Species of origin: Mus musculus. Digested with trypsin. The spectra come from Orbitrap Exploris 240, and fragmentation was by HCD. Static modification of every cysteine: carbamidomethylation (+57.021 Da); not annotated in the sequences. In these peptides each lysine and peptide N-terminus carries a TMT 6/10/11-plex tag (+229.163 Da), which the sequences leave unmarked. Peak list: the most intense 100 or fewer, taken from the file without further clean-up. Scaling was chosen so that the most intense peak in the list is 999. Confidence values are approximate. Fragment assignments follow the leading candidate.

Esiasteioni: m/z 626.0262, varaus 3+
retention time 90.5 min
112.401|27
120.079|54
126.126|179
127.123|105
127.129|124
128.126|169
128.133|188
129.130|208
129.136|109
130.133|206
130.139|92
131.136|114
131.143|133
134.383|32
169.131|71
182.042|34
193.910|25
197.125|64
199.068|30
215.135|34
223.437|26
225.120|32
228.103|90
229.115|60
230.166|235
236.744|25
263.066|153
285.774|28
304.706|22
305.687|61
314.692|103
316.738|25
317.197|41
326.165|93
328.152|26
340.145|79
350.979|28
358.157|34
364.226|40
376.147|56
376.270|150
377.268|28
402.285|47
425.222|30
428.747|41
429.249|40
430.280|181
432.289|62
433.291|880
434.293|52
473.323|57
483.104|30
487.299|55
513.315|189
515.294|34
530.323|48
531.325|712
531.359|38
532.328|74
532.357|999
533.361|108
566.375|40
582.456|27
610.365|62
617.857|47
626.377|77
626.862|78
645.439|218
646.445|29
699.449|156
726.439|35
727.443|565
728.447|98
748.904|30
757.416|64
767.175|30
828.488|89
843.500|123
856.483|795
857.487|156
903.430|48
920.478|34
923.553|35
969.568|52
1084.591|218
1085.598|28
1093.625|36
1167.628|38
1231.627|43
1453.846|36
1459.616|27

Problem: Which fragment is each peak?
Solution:
y1 +K: 376.270
y2 +G: 433.291
y3 +V: 532.357
y4 +I: 645.439
b1 +S: 317.197
b2 +I: 430.280
b3 +T: 531.325
b5 +PV: 727.443
b6 +E: 856.483
b7 +I: 969.568
b8 +D: 1084.591
b9 +M[+15.9949]: 1231.627
y6-CH4SO: 843.500
b3-H2O: 513.315
b4-H2O: 610.365
b9-CH4SO: 1167.628
a2: 402.285
a5: 699.449
a6: 828.488
PV-CO internal: 169.131
PV internal: 197.125
IT internal: 215.135
VE internal: 229.115
DM[+15.9949] internal: 263.066
PVE internal: 326.165
EID-H2O internal: 340.145
EID internal: 358.157
IDM[+15.9949] internal: 376.147
tag ion: 230.166
reporter: 126.126
reporter: 127.123
reporter: 127.129
reporter: 128.126
reporter: 128.133
reporter: 129.130
reporter: 129.136
reporter: 130.133
reporter: 130.139
reporter: 131.136
reporter: 131.143
y2 iso1: 434.293
b3 iso1: 532.328
y3 iso1: 533.361
y4 iso1: 646.445
b5 iso1: 728.447
b6 iso1: 857.487
b8 iso1: 1085.598

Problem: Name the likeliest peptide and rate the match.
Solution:
1. SITPVEIDM[+15.9949]IVGK, 99%

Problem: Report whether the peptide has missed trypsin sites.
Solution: Missed cleavages: none.

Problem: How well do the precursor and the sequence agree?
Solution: Taking 626.0337 as the calculated m/z, the error equals -12.0 ppm.

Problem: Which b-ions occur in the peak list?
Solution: b1, b2, b3, b5, b6, b7, b8 and b9.

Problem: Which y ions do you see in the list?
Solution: y1, y2, y3 and y4.